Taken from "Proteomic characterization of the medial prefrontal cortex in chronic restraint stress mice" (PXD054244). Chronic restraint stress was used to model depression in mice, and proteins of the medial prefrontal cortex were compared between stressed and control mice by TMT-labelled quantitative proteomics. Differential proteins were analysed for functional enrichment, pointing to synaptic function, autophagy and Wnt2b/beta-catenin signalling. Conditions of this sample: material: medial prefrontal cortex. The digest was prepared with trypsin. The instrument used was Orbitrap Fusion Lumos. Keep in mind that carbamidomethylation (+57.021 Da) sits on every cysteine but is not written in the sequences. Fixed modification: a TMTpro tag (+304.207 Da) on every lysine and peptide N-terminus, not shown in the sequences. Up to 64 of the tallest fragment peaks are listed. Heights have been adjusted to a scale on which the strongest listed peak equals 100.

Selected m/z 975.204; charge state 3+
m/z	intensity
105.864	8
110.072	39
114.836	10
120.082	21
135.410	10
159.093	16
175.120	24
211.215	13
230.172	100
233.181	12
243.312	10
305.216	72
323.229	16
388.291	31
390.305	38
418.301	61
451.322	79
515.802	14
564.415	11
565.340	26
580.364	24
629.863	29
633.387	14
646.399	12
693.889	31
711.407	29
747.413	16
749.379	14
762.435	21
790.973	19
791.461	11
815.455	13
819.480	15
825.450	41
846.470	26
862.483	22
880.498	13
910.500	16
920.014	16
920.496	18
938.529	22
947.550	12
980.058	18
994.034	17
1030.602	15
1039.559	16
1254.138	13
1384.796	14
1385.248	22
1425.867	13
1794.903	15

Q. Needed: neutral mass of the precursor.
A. 2922.590 Da, the result of (m/z minus 1.00728) times 3.

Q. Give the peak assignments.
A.
mz,ion
120.082,F immonium
305.216,intact tag
390.305,a1
418.301,b1
451.322,y1
580.364,y2
633.387,b4
711.407,y3
762.435,b5
790.973,b10^2
825.450,y4
846.470,b11-H2O^2
920.014,b12^2
920.496,b7
938.529,y5
994.034,y11-NH3^2

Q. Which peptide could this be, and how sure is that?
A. {"ISGAEGTKLDEEFLNMEK": "99%"}